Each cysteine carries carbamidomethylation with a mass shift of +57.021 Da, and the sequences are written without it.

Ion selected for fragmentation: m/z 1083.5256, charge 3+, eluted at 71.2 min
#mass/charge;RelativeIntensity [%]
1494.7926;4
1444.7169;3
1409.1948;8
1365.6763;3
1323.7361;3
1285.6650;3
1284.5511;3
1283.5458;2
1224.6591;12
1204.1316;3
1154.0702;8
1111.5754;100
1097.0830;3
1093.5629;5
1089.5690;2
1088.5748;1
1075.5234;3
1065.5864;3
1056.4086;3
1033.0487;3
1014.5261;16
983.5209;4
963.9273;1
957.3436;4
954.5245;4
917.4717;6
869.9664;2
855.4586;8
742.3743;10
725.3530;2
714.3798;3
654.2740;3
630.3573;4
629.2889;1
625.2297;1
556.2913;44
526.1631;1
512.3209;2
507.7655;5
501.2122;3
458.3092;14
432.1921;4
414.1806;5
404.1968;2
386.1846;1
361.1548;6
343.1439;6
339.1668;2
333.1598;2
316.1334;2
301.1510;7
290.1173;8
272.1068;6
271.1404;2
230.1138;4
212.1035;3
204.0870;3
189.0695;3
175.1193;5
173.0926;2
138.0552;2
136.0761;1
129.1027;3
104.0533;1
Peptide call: MGTAASCYDVQVIDDKGNVLPPGTEGDIGIR
Probability correct: 99%
Alternative assignments: -
Mods: only the fixed ones
Calculated mass: 3247.5489 Da
Precursor error: +1.9 ppm
Share of listed intensity explained: 85%
Backbone bonds with an ion: 20 of 30
Protein: Acyl-coenzyme A synthetase ACSM2B, mitochondrial (ACSM2B, Q68CK6)
Protein positions: 383-413
Protein's organism: Homo sapiens
Observed mass: 3247.555 Da
Residues the ladder does not order: M1-G2, I13-K16, G17-N18, G23-E25, G26-D27, I28-I30
Annotation: 104.0533 (imm. M); 136.0761 (imm. Y); 173.0926 (internal-TA); 175.1193 (y1); 189.0695 (b2); 212.1035 (internal-GTA-H2O); 230.1138 (internal-GTA); 271.1404 (internal-GNV); 272.1068 (b3-H2O); 290.1173 (b3); 301.1510 (internal-DKG); 333.1598 (a4); 343.1439 (b4-H2O); 361.1548 (b4); 404.1968 (a5); 414.1806 (b5-H2O); 432.1921 (b5); 458.3092 (y4); 501.2122 (b6-H2O); 507.7655 (y10++); 526.1631 (internal-SCYD); 556.2913 (y11++); 630.3573 (y6); 742.3743 (y7-NH3); 917.4717 (y9); 957.3436 (b9); 983.5209 (y19++); 1014.5261 (y10); 1033.0487 (y20++); 1056.4086 (b10); 1088.5748 (y21-NH3++); 1093.5629 (y11-H2O); 1097.0830 (y21++); 1111.5754 (y11); 1204.1316 (y23++); 1224.6591 (y12); 1283.5458 (b12); 1285.6650 (y24++); 1323.7361 (y13); 1365.6763 (y25++); 1409.1948 (y26++); 1444.7169 (y27++); 1494.7926 (y15)

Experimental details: Organism of origin: Homo sapiens. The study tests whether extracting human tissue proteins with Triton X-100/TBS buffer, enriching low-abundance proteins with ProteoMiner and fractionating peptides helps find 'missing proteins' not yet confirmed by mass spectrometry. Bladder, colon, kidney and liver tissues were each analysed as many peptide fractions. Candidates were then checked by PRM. Sample conditions: material: kidney tissue; method: LC-MS/MS, Q Exactive HF. Dissociation method: HCD.